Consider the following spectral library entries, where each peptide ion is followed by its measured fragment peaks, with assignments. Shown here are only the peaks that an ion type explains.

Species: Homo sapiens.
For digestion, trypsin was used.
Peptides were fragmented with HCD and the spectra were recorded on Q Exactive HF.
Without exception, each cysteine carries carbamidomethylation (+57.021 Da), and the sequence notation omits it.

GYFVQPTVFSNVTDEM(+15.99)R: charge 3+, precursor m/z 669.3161
171.112 : 168 (int. PT-CO)
173.129 : 52 (int. TV-CO)
175.119 : 139 (y1)
181.097 : 186 (int. PT-H2O)
193.097 : 565 (a2)
199.108 : 142 (int. PT)
201.124 : 48 (int. TV)
202.083 : 93 (int. SN)
219.150 : 263 (int. FV-CO)
221.092 : 361 (b2)
228.135 : 124 (int. VQ)
247.144 : 154 (int. FV)
258.156 : 59 (y2-CH4SO)
280.166 : 154 (int. PTV-H2O)
298.177 : 111 (int. PTV)
322.155 : 124 (y2)
349.150 : 55 (int. FSN)
368.160 : 754 (b3)
375.202 : 106 (int. FVQ)
387.198 : 163 (y3-CH4SO)
439.235 : 104 (a4)
445.248 : 94 (int. PTVF)
451.195 : 225 (y3)
467.228 : 194 (b4)
502.229 : 120 (y4-CH4SO)
566.224 : 247 (y4)
595.291 : 59 (b5)
603.274 : 658 (y5-CH4SO)
667.271 : 999 (y5)
702.340 : 124 (y6-CH4SO)
706.338 : 57 (y12(2+))
761.855 : 45 (y13-NH3(2+))
766.341 : 213 (y6)
816.387 : 128 (y7-CH4SO)
874.449 : 59 (b8-H2O)
880.379 : 196 (y7)
892.450 : 97 (b8)
903.412 : 253 (y8-CH4SO)
950.403 : 46 (y8-NH3)
967.414 : 263 (y8)
1050.491 : 190 (y9-CH4SO)
1097.454 : 87 (y9-NH3)
1114.481 : 240 (y9)
1213.541 : 60 (y10)
1347.660 : 101 (y12-CH4SO)
1411.657 : 54 (y12)
ID confidence: 99%

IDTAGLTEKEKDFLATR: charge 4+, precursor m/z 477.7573
143.118 : 102 (int. GL-CO)
145.097 : 584 (int. TA-CO)
157.134 : 803 (int. LA-CO)
158.092 : 64 (y1-NH3)
171.113 : 84 (int. GL)
173.092 : 238 (int. TA)
175.119 : 546 (y1)
185.129 : 585 (int. LA)
189.087 : 544 (int. DT-CO)
199.072 : 749 (int. DT-H2O)
201.124 : 586 (a2)
215.139 : 68 (int. LT)
217.082 : 305 (int. DT)
229.118 : 544 (b2)
230.115 : 111 (int. TAG)
254.150 : 76 (int. GLT-H2O)
272.161 : 63 (int. GLT)
276.167 : 97 (y2)
345.144 : 74 (int. DTAG)
347.203 : 667 (y3)
460.289 : 449 (y4)
488.239 : 77 (int. TEKE)
554.311 : 66 (y9(2+))
554.816 : 68 (y9(2+) isotope)
607.357 : 662 (y5)
609.829 : 74 (y10-H2O(2+))
618.831 : 115 (y10(2+))
669.360 : 636 (y11(2+))
722.385 : 766 (y6)
725.896 : 113 (y12(2+))
754.410 : 999 (y13(2+))
789.928 : 726 (y14(2+))
850.482 : 484 (y7)
979.515 : 594 (y8)
1107.619 : 264 (y9)
ID confidence: 99%

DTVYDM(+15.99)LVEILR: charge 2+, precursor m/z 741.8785
136.076 : 711 (Imm-Y)
175.120 : 214 (y1)
199.073 : 235 (b2-H2O)
217.081 : 714 (b2)
298.141 : 932 (b3-H2O)
401.288 : 280 (y3)
530.332 : 709 (y4)
629.397 : 768 (y5)
940.543 : 765 (y8-CH4SO)
1004.542 : 663 (y8)
1103.605 : 698 (y9-CH4SO)
1167.607 : 999 (y9)
ID confidence: 99%